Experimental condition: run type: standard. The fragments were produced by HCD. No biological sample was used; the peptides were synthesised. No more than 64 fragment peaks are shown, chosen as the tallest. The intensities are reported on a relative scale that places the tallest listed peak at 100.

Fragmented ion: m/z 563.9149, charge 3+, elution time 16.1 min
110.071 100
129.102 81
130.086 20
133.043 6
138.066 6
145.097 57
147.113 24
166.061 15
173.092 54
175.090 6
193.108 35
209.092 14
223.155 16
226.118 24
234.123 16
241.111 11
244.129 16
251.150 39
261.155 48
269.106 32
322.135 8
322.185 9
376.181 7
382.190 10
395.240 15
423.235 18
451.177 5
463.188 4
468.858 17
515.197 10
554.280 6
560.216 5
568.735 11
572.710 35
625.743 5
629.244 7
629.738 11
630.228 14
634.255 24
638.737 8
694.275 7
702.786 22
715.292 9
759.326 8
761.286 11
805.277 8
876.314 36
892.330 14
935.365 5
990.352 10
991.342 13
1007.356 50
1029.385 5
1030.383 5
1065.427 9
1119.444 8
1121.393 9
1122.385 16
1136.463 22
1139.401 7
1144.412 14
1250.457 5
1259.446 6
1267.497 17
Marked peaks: 110.07: H immonium, 129.10: y1-H2O, 130.09: y1-NH3, 133.04: C(cam) immonium, 145.10: a2, 147.11: y1, 173.09: b2, 223.16: internal-LH-CO, 241.11: internal-HM-CO, 244.13: y2-NH3, 251.15: internal-LH, 261.16: y2, 269.11: internal-HM, 322.19: internal-ALH, 376.18: y3, 382.19: internal-LHM, 395.24: a4, 423.24: b4, 468.86: y11+++, 554.28: b5, 560.22: y9-NH3++, 568.74: y9++, 625.74: y10-NH3++, 634.26: y10++, 694.28: y11-NH3++, 702.79: y11++, 715.29: b12++, 759.33: y12++, 1065.43: y8, 1119.44: y9-NH3, 1136.46: y9, 1267.50: y10
Peptide matches:
* TALHMAC[Carbamidomethyl]EREDDNK (0.99)
PTMs: carbamidomethylation on C7
Elemental formula: C66H108N22O26S2
Share of listed intensity explained: 63%
Cleavages seen: 8 of 13
Measured neutral mass: 1688.723 Da
Residues whose order the peaks leave open: T1-A2, C7-D11